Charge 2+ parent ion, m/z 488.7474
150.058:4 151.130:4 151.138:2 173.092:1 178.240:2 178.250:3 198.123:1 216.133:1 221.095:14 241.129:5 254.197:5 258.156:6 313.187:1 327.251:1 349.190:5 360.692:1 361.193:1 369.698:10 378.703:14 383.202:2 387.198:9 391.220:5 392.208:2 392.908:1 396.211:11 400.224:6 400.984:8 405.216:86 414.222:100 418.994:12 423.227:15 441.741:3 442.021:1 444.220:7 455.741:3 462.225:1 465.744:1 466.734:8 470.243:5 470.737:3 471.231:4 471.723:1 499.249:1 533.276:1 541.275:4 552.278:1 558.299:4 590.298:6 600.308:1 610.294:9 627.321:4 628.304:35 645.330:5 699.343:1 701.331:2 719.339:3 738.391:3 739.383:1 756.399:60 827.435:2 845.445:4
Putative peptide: ERDGAVKAM
Match confidence: 0.90
Modified residues: none; Molecular formula: C39H69N13O14S; Mass error: -0.5 ppm; Explained intensity: 66%; Backbone bonds with an ion: 3 of 8; Neutral mass: 975.480 Da; Residues the ladder does not order: E1-V6
Explained peaks: y1 = 150.058; y2 = 221.095; a2 = 258.156; y3 = 349.190; b7-H2O++ = 369.698; b7++ = 378.703; b8-H2O++ = 405.216; b8++ = 414.222; a6 = 600.308; b6-H2O = 610.294; b6 = 628.304; b7-H2O = 738.391; b7 = 756.399; b8 = 827.435

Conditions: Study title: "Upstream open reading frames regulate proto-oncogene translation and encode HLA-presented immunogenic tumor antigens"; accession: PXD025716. Derived from Homo sapiens. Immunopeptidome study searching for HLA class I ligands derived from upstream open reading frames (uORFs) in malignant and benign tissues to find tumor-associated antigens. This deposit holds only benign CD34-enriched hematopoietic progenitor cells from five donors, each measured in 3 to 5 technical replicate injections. Experimental condition: material: CD34-enriched hematopoietic progenitor cells from mobilized blood; clinical group: benign (no hematological malignancy); extract: HLA class I peptides (W6/32 immunoaffinity); method: nano-LC-MS/MS, Orbitrap Fusion Lumos, CID, positive. The peptides were not produced by a protease digestion step. Note that fragmentation was by CID.